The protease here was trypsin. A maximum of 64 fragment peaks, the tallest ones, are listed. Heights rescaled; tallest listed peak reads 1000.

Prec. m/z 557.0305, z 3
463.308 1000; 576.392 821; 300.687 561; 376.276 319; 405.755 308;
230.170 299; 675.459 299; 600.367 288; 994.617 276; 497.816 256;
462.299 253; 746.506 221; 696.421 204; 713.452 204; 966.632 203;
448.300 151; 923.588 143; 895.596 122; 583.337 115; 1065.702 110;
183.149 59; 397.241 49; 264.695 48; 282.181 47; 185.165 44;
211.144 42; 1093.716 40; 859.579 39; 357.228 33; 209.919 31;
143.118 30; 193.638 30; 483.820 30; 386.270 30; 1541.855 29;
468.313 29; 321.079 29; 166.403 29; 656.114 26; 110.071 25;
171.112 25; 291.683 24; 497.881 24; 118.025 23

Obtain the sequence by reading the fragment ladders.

Given a precursor m/z of 557.0305 and a charge of 3+, the neutral mass equals 1668.070 Da.

y series, C-terminal residue first, counted from water plus a proton (19.018):
y1 376.276: +357.258 = K(+229.16)
y2 463.308: +87.032 = S
y3 576.392: +113.084 = L/I
y4 675.459: +99.067 = V
y5 746.506: +71.047 = A
y6 859.579: +113.073 = L/I
Gap between the last y ion and the whole peptide (MH+): 809.50 = a gap, left open

b ladder, read from the N-terminal end, beginning with a proton (1.007):
b1 386.270: +385.263 = R with the terminal +229.16
b3 600.367: +214.097 = possibly D + V (order not shown)
b4 713.452: +113.085 = L/I
b6 923.588: +210.136 = possibly L/I + P (order not shown)
b7 994.617: +71.029 = A

Joining the ladders at b 713.452 and y 859.579: 97.05 = P

Partial sequence: (+229.16)-R{214.097}LPLAVLSK(+229.16). L stands for leucine or isoleucine, which have the same mass.

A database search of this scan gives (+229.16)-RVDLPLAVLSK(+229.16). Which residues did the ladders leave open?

- VD: calculated 214.095, observed 214.097
Total: 1668.070 Da calculated, 1668.070 Da from the precursor.

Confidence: 99%
Peaks accounted for:
463.31 → y2
576.39 → y3
300.69 → b3 2+
376.28 → y1
405.76 → b5 2+
230.17 → cleaved tag
675.46 → y4
600.37 → b3
994.62 → b7
497.82 → b7 2+
462.30 → b6 2+
746.51 → y5
696.42 → b4-NH3
713.45 → b4
966.63 → a7
923.59 → b6
895.60 → a6
583.34 → b3-NH3
183.15 → internal LP-CO
397.24 → b5-NH3 2+
282.18 → internal PLA
211.14 → internal LP
859.58 → y6
357.23 → b4 2+
143.12 → internal AV-CO
193.64 → b1 2+
386.27 → b1
468.31 → b2-NH3
171.11 → internal AV
291.68 → b3-H2O 2+